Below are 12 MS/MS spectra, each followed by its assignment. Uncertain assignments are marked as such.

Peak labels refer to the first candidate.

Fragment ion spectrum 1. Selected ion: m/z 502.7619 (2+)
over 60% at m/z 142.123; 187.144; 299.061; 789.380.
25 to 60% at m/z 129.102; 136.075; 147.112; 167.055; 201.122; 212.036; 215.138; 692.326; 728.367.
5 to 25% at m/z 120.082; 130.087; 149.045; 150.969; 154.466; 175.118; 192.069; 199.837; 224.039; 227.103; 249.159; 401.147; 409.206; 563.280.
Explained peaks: {"y1-H2O": 129.102, "y1-NH3": 130.087, "y1": 147.112, "a2": 187.144, "b2": 215.138, "int(PEC[+71.0371])": 401.147, "y4": 563.280, "y5": 692.326, "b6": 728.367, "y6": 789.380}
Assignment: ITPEC[+71.0371]LEK as its M+1 isotope (very likely, 90%)
Protein's organism: Bacillus subtilis

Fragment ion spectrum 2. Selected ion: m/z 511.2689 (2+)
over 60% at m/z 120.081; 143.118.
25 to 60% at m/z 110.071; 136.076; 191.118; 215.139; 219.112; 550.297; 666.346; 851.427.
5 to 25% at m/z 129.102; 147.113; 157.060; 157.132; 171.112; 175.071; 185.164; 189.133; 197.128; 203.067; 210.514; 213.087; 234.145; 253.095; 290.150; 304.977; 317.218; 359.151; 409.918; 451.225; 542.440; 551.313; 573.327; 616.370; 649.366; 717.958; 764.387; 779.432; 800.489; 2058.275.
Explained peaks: {"imm. F": 120.081, "a2": 143.118, "b2": 171.112, "int(SD-CO)": 175.071, "y1": 189.133, "int(SD)": 203.067, "y3": 451.225, "y4": 550.297, "y5": 649.366, "y6": 764.387, "y7": 851.427}
Assignment: GISDVVFDR(+14.02) (likely, 75%); GISDVVFD(+14.02)R (long shot, 10%)
The doubt is over which residue is modified.
Protein's organism: Bacillus subtilis

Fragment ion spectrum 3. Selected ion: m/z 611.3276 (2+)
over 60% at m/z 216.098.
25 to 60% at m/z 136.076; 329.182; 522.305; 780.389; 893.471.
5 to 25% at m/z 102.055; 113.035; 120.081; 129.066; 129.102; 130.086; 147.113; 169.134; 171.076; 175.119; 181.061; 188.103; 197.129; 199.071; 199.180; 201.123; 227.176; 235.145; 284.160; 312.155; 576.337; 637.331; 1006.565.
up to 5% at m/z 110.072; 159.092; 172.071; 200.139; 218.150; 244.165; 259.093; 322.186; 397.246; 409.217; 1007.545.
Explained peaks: {"imm. F": 120.081, "y1": 175.119, "a2": 188.103, "b2-NH3": 199.071, "int(LL-CO)": 199.180, "int(LS)": 201.123, "b2": 216.098, "int(LL)": 227.176, "int(E(+14.02)D)": 259.093, "b3-NH3": 312.155, "y2": 322.186, "b3": 329.182, "y3": 409.217, "y4": 522.305, "y5": 637.331, "y6": 780.389, "y7": 893.471, "y8": 1006.565}
Assignment: TNLLE(+14.02)DLSFR (very likely, 90%)
Matched intensity: 67%; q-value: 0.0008; Protein's organism: Bacillus subtilis; Order not shown by the fragments: T1-N2

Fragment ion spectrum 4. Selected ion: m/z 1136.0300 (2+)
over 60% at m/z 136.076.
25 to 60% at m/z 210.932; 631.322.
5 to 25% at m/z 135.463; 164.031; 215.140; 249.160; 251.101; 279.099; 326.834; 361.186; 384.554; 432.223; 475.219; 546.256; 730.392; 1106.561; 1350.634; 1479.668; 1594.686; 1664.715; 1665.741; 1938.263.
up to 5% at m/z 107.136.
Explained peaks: {"imm. Y": 136.076, "int(LT)": 215.140, "int(DY)": 279.099, "y3": 361.186, "y4": 432.223, "y6": 631.322, "y7": 730.392, "y10": 1106.561, "y12": 1350.634, "y13": 1479.668, "y14": 1594.686, "y15": 1665.741}
Assignment: IDYLTADEEDNYVVAQAN(+0.98)AR (likely, 80%); something else (long shot, 20%)

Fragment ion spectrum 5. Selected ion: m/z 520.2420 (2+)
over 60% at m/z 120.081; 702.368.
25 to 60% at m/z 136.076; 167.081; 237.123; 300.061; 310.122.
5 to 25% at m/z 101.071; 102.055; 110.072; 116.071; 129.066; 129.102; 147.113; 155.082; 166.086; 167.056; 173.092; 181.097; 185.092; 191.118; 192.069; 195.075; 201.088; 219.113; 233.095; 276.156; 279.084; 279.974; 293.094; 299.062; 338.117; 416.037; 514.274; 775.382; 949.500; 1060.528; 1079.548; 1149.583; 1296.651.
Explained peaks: nothing assigned
Assignment: no confident match

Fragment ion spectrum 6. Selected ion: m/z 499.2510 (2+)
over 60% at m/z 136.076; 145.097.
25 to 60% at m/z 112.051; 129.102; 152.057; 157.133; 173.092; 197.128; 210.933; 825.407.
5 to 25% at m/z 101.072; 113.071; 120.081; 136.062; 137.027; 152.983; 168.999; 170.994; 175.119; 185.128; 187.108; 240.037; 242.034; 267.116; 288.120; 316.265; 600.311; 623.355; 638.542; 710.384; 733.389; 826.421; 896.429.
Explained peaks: nothing assigned
Assignment: none found

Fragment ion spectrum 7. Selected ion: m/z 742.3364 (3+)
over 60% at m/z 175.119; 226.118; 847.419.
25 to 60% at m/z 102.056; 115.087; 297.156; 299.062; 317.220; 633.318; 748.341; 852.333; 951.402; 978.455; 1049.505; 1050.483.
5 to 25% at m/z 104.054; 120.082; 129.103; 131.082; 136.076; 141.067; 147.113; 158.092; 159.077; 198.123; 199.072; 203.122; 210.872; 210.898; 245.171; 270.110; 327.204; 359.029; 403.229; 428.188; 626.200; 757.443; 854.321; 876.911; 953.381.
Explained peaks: {"imm. E": 102.056, "imm. M": 104.054, "a2": 131.082, "b2-H2O": 141.067, "y1-NH3": 158.092, "b2": 159.077, "y1": 175.119, "int(PQ-CO)": 198.123, "int(PQ)": 226.118, "b3-H2O": 270.110, "int(PQA)": 297.156, "y3": 403.229, "y5": 633.318, "y6": 748.341, "y7": 847.419, "b8": 852.333, "y15++": 876.911, "b9": 951.402, "y8": 978.455, "y9": 1049.505}
Assignment: ASENAEIDVPQAMVDTELDR plus a sodium ion in place of a proton (+21.982 Da), site not determined (very likely, 90%)
Protein's organism: Bacillus subtilis

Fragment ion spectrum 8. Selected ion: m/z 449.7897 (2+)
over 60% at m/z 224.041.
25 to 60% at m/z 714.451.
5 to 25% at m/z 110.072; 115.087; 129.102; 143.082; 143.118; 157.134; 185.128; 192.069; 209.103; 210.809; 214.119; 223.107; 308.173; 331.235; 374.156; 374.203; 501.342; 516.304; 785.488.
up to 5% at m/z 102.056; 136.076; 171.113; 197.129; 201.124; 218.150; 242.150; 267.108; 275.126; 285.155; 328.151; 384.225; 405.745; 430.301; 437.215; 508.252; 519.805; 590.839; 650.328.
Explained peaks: {"y1-H2O": 129.102, "a2": 157.134, "b2": 185.128, "y2-NH3": 201.124, "y2": 218.150, "int(NVA)": 285.155, "y3": 331.235, "int(NVAV)": 384.225, "y4": 430.301, "y5": 501.342, "y7": 714.451}
Assignment: ALNVAVLAK (near certain, 98%)
Matched intensity: 29%; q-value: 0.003; Protein's organism: Bacillus subtilis; Order not shown by the fragments: A1-L2, N3-V4, A8-K9

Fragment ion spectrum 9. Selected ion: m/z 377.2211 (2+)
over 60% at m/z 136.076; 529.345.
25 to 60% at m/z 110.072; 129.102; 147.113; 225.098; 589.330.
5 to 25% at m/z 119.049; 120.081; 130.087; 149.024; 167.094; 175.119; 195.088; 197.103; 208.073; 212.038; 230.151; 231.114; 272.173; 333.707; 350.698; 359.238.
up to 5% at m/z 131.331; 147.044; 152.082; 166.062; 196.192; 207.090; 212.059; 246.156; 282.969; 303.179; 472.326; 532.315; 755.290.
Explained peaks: {"imm. H": 110.072, "a2": 197.103, "b2-H2O": 207.090, "b2": 225.098, "y2": 246.156, "y6++": 333.707, "y3": 359.238, "y4": 472.326, "y5": 529.345}
Assignment: SHGLIGR(+14.02) (toss-up, 60%); something else (toss-up, 40%)

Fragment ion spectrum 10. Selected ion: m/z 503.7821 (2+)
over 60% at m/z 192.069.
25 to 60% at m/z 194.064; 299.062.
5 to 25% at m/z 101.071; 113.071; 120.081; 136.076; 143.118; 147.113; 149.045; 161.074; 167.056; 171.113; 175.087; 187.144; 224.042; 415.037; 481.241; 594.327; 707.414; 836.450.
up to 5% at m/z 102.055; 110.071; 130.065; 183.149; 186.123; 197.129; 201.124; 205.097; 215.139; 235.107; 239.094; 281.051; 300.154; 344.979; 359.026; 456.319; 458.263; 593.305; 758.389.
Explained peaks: {"imm. E": 102.055, "imm. Y": 136.076, "a2": 143.118, "b2": 171.113, "b3": 300.154, "y3": 481.241, "y4": 594.327, "y5": 707.414, "y6": 836.450}
Assignment: GLELIYE(+14.02)R (likely, 80%); GLELIYER(+14.02) (long shot, 5%)
The doubt is over which residue is modified.
Protein's organism: Bacillus subtilis

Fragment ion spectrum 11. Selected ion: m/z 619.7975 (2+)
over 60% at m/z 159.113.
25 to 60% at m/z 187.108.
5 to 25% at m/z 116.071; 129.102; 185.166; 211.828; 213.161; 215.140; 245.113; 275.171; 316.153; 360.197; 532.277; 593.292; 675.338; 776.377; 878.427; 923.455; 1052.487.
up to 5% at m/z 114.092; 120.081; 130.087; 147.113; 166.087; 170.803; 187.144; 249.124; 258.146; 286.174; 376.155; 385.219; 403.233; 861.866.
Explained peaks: {"imm. F": 120.081, "y1-H2O": 129.102, "y1-NH3": 130.087, "y1": 147.113, "a2": 159.113, "b2": 187.108, "int(TE(+14.02))": 245.113, "int(FT)": 249.124, "y2-NH3": 258.146, "y2": 275.171, "b3": 316.153, "y3-H2O": 385.219, "y3": 403.233, "y4": 532.277, "y5": 675.338, "y6": 776.377, "y7": 923.455, "y8": 1052.487}
Assignment: SVEFTE(+14.02)EQQK (very likely, 85%); something else (long shot, 15%)
Matched intensity: 73%; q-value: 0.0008; Protein's organism: Bacillus subtilis; Order not shown by the fragments: S1-V2

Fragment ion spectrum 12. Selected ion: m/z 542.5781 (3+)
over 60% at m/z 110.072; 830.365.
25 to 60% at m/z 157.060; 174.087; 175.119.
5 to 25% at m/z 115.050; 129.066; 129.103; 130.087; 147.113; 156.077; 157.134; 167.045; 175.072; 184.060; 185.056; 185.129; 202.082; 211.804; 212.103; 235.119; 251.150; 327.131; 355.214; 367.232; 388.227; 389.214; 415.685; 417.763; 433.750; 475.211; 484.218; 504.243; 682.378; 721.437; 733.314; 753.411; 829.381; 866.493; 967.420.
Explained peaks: {"imm. H": 110.072, "a2": 174.087, "y1": 175.119, "b2-NH3": 185.056, "b2": 202.082, "int(PN)": 212.103, "int(HP)": 235.119, "int(IH)": 251.150, "int(PND)": 327.131, "y3": 389.214, "y7++": 415.685, "y8-H2O++": 475.211, "y8++": 484.218, "y4": 504.243, "y6": 733.314, "y7": 830.365, "y8": 967.420}
Assignment: NSDQTIHPNDDVN(+0.98)R (near certain, 98%)
Matched intensity: 61%; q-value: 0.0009; Protein's organism: Bacillus subtilis; Order not shown by the fragments: N1-S2, D3-I6, N9-D10, V12-N13

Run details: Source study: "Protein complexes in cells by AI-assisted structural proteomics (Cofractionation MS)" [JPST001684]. This sample is of Bacillus subtilis subsp. subtilis str. 168 origin. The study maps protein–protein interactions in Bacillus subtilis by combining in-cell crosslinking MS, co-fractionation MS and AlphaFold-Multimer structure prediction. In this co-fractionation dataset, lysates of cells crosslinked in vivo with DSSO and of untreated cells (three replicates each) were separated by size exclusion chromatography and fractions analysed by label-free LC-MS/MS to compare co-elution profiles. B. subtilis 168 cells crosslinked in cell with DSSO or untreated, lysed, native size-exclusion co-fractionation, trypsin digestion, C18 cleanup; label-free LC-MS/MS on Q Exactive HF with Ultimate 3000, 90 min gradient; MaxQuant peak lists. The protein sample was treated with trypsin for digestion.